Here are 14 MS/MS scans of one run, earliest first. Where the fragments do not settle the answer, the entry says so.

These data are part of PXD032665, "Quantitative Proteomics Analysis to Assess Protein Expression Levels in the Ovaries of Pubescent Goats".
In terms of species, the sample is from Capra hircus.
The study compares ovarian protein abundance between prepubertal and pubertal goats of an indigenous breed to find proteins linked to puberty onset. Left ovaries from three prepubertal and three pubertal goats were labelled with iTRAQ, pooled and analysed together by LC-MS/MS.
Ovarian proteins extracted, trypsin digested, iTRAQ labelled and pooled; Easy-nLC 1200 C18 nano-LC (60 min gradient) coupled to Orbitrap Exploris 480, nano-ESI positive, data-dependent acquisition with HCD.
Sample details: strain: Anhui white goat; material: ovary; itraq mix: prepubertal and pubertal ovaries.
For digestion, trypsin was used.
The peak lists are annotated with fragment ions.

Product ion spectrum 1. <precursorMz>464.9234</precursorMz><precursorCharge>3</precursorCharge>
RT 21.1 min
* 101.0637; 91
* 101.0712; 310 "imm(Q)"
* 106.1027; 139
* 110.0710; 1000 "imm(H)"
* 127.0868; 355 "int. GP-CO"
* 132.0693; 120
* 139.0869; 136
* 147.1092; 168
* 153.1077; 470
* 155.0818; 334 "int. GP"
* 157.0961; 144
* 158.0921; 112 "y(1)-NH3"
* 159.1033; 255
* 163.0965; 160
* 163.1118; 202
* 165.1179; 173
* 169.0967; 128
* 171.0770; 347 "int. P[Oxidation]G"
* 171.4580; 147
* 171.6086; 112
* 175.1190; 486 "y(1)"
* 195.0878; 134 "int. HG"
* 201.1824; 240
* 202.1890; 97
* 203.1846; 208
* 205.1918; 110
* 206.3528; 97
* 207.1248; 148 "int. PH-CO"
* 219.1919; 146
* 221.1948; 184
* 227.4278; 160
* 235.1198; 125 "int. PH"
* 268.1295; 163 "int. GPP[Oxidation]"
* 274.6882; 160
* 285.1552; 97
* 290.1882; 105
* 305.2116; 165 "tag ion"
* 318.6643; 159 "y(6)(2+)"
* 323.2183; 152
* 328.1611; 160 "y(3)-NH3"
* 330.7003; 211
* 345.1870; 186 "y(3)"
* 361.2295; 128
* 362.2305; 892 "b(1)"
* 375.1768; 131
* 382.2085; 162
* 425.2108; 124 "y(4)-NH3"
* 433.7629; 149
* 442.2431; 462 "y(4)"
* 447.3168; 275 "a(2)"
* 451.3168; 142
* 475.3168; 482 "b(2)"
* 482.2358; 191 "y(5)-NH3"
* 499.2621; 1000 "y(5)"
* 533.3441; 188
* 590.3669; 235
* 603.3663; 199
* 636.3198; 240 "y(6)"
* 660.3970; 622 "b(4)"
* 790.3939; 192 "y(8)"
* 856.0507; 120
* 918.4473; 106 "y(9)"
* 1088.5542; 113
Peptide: [iTRAQ8plex]-GLQGPHGPP[Oxidation]GR
Reliability: 0.75

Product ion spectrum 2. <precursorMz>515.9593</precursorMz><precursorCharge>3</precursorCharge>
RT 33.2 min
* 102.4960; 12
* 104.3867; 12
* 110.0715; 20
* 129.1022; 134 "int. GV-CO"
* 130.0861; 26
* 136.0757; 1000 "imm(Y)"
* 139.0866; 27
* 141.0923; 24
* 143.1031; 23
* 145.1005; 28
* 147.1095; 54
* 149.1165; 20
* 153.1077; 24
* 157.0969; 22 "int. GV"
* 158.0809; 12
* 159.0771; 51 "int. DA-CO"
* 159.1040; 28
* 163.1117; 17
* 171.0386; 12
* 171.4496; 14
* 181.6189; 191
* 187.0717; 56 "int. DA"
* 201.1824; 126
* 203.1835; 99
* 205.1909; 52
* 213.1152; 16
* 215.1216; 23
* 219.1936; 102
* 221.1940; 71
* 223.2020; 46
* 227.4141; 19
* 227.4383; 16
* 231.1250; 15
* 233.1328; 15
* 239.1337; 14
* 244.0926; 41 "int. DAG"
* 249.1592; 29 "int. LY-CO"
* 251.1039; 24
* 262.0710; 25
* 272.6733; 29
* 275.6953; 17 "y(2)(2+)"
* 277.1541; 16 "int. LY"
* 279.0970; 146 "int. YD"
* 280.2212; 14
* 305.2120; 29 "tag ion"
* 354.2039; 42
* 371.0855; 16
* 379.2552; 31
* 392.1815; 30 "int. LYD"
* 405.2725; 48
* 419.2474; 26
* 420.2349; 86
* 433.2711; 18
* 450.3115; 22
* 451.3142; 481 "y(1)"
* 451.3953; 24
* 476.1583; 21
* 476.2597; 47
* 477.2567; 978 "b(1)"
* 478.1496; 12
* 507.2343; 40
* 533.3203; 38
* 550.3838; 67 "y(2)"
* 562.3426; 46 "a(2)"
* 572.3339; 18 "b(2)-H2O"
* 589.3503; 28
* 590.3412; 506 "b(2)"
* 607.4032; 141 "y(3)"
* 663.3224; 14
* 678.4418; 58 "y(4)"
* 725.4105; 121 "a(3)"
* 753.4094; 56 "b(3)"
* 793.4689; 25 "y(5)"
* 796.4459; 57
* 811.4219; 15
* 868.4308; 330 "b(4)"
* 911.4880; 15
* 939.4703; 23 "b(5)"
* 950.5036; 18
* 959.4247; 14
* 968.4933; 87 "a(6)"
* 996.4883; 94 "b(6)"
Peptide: [iTRAQ8plex]-D[Carbamidomethyl]LYDAGVK[iTRAQ8plex]
Reliability: 0.75

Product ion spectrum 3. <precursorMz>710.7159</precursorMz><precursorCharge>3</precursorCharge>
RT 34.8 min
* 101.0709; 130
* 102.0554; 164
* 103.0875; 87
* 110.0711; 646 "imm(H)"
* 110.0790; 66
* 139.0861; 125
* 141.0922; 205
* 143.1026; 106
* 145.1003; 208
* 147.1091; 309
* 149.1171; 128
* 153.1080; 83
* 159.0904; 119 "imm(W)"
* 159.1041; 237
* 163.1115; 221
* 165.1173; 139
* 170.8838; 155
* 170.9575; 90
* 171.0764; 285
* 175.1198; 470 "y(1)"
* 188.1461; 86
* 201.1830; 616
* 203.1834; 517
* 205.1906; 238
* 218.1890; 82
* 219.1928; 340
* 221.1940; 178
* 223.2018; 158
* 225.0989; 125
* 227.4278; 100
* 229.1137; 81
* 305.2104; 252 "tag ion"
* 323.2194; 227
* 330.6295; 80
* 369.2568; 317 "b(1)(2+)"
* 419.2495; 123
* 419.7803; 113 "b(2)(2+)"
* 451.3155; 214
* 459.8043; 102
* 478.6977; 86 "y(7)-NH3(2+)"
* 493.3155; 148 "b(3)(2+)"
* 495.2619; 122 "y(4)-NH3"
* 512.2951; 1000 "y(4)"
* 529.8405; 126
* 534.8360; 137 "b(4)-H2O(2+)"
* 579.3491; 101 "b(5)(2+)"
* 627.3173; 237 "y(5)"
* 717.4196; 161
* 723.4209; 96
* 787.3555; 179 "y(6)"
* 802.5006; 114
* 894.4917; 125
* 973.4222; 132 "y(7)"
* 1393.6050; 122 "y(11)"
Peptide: [iTRAQ8plex]-K[iTRAQ8plex]TFTAWC[Carbamidomethyl]N[Deamidated]SHLR
Reliability: 0.99

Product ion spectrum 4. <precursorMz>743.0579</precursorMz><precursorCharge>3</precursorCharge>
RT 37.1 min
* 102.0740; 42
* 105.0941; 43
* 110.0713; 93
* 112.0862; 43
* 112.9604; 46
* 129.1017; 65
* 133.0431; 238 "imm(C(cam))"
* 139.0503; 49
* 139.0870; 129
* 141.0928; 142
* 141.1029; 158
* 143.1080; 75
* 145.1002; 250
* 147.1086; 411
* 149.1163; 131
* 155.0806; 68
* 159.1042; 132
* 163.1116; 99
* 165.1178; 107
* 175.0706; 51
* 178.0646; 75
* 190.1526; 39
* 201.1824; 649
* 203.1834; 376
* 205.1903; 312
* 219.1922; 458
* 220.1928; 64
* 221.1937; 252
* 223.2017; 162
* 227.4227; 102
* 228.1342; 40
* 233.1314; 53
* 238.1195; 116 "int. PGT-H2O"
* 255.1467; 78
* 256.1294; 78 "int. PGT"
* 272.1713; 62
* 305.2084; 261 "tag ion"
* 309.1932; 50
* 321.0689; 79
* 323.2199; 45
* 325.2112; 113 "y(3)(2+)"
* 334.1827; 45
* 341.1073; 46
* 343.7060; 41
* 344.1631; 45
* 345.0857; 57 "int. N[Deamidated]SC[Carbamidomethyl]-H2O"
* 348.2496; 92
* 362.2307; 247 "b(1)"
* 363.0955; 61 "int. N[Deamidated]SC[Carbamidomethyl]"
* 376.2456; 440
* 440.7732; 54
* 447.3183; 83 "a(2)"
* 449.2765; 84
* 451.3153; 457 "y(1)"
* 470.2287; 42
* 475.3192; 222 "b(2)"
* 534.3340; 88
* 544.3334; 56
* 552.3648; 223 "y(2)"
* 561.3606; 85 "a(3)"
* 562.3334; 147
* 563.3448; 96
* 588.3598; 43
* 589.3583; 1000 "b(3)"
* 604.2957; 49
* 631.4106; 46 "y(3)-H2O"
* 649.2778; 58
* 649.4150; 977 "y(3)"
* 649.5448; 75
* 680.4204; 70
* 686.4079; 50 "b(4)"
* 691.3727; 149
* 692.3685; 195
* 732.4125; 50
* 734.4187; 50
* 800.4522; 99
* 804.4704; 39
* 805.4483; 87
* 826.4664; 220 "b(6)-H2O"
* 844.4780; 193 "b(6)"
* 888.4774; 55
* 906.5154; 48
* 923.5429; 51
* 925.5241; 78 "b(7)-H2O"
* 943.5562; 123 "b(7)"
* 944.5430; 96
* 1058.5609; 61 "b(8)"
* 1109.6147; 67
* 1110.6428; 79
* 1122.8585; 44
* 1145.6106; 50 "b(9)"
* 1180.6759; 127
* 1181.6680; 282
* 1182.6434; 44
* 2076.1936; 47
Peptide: [iTRAQ8plex]-GLNPGTVN[Deamidated]SC[Carbamidomethyl]C[Carbamidomethyl]IPTK[iTRAQ8plex]
Reliability: 0.90

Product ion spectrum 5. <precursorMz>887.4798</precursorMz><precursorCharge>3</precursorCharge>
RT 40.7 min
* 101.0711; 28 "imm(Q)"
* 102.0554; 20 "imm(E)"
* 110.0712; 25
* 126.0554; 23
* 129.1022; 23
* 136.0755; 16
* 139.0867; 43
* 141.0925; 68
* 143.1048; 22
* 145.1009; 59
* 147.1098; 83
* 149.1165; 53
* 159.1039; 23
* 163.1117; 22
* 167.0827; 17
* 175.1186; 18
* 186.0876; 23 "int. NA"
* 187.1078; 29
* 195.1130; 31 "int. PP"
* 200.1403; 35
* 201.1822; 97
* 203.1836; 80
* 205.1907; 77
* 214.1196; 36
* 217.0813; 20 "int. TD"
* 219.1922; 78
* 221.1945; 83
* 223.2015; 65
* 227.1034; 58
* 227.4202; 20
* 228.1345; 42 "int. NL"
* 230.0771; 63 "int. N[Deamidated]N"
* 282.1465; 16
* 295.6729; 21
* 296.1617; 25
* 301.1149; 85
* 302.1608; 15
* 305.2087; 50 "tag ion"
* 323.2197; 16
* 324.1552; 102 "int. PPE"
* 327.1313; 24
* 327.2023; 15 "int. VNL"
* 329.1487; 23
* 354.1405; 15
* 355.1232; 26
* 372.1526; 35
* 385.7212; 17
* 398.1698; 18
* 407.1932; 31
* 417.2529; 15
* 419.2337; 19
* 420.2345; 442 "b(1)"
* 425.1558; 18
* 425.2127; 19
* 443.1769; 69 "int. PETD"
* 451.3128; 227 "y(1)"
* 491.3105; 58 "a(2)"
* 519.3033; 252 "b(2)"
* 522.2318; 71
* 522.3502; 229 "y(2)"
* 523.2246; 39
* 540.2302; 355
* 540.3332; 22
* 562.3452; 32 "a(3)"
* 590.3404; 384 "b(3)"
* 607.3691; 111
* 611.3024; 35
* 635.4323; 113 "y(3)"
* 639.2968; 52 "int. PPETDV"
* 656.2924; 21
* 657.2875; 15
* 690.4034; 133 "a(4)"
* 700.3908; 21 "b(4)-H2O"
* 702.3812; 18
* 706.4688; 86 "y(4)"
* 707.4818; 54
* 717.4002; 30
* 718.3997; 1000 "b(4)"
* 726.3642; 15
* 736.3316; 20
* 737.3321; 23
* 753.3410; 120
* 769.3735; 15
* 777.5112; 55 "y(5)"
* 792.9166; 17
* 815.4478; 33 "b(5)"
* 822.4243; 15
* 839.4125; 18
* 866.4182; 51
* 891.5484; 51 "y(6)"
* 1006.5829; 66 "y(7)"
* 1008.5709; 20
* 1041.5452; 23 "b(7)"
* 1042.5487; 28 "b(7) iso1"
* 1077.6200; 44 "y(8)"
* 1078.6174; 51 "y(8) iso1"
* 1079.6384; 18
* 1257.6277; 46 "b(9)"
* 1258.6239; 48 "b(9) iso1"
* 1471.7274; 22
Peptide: [iTRAQ8plex]-DVAQPPETDVNLAN[Deamidated]NAALAK[iTRAQ8plex]
Reliability: 0.85

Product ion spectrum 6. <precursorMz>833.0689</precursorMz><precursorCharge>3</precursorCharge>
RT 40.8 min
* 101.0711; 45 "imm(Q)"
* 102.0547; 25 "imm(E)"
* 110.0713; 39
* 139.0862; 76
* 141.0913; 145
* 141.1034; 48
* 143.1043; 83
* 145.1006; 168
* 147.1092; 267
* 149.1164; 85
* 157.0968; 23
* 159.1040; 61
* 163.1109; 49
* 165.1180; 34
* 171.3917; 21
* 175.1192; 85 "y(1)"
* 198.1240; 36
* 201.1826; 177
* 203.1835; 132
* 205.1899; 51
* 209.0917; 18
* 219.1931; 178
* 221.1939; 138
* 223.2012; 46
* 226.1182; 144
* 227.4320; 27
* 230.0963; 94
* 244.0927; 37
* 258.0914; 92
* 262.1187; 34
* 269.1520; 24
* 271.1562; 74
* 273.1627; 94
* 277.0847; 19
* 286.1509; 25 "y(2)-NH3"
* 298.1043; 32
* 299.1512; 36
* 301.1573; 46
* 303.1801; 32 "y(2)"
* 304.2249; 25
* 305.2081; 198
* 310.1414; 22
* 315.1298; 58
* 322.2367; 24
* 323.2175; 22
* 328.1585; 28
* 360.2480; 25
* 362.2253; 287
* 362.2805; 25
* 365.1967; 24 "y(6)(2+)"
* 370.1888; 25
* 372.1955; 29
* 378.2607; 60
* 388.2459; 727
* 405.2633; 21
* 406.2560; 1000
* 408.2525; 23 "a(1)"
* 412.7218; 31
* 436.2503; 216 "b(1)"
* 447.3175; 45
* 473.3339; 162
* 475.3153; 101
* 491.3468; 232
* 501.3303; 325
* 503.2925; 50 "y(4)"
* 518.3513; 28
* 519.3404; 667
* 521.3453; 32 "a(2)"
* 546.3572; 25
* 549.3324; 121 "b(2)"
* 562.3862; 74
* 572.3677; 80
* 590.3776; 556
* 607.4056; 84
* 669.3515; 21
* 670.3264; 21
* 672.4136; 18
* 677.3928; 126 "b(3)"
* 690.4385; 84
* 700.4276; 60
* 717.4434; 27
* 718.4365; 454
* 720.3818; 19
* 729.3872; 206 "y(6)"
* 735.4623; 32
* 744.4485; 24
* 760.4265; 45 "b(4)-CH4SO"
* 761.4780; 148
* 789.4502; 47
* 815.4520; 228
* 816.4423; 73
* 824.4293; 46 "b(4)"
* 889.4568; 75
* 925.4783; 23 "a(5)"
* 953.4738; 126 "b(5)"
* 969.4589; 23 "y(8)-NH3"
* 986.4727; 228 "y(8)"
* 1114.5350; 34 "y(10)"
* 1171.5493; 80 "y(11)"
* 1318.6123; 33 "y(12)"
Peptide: [iTRAQ8plex]-MIQM[Oxidation]EPQFGGAPC[Carbamidomethyl]PETVQR picked at isotope +1
Reliability: 0.90

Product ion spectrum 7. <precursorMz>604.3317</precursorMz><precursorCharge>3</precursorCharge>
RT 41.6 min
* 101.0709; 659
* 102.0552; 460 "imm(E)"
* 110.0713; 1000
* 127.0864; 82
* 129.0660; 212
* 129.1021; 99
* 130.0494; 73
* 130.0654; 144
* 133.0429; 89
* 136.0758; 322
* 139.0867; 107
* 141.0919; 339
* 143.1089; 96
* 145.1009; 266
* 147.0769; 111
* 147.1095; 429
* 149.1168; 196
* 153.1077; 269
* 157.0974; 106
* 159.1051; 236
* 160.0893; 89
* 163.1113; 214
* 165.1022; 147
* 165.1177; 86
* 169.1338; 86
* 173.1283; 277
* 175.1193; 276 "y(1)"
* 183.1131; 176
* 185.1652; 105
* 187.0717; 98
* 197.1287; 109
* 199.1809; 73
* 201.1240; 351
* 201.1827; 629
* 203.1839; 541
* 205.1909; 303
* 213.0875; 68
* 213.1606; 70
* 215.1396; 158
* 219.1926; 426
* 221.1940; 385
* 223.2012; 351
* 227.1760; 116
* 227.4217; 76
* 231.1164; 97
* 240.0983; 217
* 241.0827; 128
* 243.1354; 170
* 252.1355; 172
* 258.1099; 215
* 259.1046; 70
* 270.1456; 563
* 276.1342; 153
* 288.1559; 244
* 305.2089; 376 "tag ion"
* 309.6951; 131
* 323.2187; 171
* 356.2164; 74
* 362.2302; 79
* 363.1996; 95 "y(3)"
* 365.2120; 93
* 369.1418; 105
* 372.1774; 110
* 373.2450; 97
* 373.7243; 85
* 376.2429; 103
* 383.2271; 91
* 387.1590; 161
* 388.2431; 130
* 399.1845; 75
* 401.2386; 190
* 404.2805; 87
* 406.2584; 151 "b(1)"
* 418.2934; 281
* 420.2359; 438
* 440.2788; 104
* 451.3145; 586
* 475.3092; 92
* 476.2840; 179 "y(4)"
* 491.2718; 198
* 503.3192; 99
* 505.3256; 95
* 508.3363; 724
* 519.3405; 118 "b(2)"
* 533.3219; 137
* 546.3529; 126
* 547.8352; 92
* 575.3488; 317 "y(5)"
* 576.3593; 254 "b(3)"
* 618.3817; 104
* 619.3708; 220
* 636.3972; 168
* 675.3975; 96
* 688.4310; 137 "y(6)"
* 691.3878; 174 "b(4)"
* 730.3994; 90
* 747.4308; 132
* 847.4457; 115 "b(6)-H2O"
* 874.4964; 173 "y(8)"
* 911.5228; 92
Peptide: [iTRAQ8plex]-TLGDSSAGEIVLSTR picked at isotope +1
Reliability: 0.90

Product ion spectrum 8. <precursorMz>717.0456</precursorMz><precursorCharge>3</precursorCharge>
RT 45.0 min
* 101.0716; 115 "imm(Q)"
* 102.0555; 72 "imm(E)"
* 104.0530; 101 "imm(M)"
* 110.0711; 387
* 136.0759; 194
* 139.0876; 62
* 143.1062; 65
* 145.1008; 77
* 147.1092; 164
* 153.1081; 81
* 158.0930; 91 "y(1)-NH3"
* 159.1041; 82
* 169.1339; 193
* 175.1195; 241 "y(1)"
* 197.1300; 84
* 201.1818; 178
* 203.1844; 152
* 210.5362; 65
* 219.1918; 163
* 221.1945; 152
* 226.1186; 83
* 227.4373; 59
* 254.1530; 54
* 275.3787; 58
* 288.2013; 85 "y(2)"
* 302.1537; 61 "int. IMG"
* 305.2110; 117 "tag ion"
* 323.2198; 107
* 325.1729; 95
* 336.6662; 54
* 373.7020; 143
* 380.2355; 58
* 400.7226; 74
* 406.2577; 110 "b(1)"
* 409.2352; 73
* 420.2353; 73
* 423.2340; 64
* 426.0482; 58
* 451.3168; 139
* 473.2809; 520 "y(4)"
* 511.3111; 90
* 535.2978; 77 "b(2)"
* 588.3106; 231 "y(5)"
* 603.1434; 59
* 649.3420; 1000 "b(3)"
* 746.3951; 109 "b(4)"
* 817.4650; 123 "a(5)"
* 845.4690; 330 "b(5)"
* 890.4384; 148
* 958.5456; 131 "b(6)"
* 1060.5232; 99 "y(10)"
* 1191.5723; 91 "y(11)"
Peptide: [iTRAQ8plex]-TENPVIMGLSSQN[Deamidated]GQLR
Reliability: 0.99

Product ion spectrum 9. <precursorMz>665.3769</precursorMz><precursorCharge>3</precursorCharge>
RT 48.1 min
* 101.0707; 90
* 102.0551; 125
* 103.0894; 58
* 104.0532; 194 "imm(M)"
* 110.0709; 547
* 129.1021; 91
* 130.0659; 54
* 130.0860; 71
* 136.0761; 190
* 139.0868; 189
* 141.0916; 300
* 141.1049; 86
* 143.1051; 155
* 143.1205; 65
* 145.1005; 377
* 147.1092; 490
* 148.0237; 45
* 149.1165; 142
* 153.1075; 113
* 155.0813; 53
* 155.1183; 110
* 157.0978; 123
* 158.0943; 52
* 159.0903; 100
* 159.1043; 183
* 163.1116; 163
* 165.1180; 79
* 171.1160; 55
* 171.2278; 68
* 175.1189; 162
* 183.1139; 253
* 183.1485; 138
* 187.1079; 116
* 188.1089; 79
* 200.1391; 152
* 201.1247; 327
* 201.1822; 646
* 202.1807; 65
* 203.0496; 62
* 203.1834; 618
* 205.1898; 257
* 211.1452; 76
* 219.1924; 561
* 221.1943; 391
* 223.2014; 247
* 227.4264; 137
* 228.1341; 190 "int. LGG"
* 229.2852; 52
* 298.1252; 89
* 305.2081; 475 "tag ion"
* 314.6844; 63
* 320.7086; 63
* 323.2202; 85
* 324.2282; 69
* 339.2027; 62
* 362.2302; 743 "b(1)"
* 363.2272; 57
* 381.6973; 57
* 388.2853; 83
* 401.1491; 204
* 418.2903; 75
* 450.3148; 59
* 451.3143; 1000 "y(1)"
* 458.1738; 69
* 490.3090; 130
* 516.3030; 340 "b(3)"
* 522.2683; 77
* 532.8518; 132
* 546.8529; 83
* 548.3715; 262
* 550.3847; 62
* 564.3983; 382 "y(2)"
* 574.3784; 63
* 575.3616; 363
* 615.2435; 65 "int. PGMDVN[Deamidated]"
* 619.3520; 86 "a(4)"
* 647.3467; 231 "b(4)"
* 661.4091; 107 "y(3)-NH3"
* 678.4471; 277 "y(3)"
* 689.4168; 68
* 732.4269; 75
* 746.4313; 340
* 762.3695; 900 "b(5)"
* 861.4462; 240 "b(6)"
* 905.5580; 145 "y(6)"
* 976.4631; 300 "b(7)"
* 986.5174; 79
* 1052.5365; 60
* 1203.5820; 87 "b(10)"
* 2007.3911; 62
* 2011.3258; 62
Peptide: [iTRAQ8plex]-GPGMDVN[Deamidated]LGGLNLK[iTRAQ8plex]
Reliability: 0.90

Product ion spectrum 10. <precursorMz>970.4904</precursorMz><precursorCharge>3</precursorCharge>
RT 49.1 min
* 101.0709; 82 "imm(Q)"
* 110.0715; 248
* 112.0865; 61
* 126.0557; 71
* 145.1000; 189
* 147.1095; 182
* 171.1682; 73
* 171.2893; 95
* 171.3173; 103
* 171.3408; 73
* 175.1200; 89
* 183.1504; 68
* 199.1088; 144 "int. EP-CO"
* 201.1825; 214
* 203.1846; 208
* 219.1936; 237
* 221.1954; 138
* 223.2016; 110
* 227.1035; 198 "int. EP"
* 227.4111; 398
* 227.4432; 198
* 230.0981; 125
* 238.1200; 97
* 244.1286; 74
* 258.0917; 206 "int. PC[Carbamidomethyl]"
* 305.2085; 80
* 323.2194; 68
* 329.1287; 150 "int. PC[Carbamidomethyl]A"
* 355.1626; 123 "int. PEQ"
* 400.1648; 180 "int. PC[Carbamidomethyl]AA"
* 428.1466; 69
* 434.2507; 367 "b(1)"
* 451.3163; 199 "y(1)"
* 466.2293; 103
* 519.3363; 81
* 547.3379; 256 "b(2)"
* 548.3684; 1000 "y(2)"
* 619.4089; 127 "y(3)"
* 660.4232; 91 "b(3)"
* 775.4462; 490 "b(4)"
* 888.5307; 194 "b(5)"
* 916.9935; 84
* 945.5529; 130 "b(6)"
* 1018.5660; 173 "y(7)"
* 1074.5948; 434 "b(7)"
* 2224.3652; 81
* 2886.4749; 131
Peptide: [iTRAQ8plex]-ELLDLGEPEQSN[Deamidated]GGFPC[Carbamidomethyl]AAAPK[iTRAQ8plex]
Reliability: 0.80

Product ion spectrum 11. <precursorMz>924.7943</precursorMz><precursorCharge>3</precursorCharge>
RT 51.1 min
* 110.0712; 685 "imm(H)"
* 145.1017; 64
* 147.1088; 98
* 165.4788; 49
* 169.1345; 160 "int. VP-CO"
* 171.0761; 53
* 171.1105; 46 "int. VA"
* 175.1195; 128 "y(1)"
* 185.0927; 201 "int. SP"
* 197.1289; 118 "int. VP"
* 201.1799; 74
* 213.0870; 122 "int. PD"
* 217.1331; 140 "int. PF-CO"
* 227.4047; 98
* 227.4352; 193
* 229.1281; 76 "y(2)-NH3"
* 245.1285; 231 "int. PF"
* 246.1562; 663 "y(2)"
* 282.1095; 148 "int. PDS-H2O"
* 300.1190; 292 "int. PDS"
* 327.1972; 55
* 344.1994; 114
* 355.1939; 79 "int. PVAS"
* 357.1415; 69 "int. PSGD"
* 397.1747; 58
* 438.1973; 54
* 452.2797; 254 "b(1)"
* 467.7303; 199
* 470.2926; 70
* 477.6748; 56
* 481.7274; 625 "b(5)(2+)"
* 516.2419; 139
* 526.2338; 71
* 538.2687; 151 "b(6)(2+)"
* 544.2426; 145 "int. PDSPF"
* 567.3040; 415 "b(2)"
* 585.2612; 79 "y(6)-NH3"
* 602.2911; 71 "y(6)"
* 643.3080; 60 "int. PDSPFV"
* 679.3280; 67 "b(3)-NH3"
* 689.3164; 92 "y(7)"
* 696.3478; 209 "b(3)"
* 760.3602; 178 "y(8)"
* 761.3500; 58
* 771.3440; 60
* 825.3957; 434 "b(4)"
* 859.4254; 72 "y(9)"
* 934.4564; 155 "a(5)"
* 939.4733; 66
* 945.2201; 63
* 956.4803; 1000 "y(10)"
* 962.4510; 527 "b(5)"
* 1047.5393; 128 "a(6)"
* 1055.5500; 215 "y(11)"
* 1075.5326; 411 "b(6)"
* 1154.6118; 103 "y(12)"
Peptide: [iTRAQ8plex]-FN[Deamidated]EEHIPDSPFVVPVASPSGDAR
Reliability: 0.99

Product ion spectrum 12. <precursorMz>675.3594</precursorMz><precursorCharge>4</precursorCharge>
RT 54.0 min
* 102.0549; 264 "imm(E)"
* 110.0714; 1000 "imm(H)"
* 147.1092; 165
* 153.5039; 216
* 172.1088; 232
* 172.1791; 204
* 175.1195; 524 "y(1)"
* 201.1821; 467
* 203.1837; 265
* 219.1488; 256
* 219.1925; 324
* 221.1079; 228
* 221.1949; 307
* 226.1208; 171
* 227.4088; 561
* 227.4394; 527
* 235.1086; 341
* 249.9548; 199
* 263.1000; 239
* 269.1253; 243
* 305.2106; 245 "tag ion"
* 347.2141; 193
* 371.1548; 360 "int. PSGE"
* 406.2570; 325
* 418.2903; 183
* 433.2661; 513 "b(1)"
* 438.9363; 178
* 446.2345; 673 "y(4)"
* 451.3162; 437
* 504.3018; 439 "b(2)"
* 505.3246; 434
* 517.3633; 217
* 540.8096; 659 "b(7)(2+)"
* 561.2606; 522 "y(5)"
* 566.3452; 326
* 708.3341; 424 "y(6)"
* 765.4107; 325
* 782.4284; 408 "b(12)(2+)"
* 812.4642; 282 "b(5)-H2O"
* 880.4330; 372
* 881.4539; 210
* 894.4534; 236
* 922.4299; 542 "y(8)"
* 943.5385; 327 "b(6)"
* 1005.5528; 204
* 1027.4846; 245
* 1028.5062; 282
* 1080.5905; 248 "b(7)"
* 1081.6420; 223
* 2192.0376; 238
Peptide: [iTRAQ8plex]-QAPQTIHLPSGEVLDVFDAAER picked at isotope +1
Reliability: 0.90

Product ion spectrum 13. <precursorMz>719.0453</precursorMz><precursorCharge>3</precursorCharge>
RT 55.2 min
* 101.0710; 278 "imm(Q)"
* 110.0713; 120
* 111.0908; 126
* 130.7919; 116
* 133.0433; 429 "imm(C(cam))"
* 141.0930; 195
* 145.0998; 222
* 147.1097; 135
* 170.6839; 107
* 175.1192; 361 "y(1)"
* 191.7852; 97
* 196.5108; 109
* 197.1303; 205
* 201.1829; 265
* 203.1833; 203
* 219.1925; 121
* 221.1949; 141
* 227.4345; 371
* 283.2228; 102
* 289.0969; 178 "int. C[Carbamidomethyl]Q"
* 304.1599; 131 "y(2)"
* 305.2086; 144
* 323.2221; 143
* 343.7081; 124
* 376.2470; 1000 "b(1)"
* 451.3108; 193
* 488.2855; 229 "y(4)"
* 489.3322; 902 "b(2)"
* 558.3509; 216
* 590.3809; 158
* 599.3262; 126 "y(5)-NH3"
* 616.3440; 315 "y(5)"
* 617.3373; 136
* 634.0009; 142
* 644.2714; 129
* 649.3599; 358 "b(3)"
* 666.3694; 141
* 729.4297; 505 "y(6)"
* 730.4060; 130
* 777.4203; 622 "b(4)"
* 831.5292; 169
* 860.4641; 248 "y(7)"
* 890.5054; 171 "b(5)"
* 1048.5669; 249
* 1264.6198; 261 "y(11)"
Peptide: [iTRAQ8plex]-ALC[Carbamidomethyl]QITDSTMLQAIER picked at isotope +1
Reliability: 0.99

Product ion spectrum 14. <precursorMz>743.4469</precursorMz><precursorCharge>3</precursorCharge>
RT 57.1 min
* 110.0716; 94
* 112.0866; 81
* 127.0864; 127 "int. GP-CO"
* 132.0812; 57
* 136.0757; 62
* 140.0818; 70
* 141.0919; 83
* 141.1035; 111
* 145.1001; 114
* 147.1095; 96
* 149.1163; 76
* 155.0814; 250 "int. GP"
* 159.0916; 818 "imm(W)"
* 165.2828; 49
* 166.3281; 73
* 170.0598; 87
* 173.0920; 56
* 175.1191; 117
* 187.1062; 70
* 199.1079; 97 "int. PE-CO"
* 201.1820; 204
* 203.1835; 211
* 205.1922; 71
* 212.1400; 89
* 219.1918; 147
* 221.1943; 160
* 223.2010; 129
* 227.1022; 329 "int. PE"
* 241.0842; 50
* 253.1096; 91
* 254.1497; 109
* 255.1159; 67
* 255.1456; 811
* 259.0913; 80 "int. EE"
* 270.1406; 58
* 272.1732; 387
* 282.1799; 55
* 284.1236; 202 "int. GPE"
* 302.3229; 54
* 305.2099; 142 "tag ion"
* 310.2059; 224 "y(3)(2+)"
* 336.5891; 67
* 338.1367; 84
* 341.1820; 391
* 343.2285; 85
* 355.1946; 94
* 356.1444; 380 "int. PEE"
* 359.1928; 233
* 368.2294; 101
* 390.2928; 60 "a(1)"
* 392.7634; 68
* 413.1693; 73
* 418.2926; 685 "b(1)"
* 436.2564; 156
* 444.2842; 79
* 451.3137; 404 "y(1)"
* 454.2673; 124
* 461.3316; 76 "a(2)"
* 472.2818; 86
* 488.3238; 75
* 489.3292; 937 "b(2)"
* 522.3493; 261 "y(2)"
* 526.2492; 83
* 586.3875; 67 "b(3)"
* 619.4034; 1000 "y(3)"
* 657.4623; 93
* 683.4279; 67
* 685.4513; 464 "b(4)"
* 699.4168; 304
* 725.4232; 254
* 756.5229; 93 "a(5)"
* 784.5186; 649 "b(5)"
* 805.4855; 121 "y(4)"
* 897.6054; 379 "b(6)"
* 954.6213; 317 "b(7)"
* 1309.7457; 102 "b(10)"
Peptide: [iTRAQ8plex]-LAPVVLGPEELWPAK[iTRAQ8plex] picked at isotope +1
Reliability: 0.99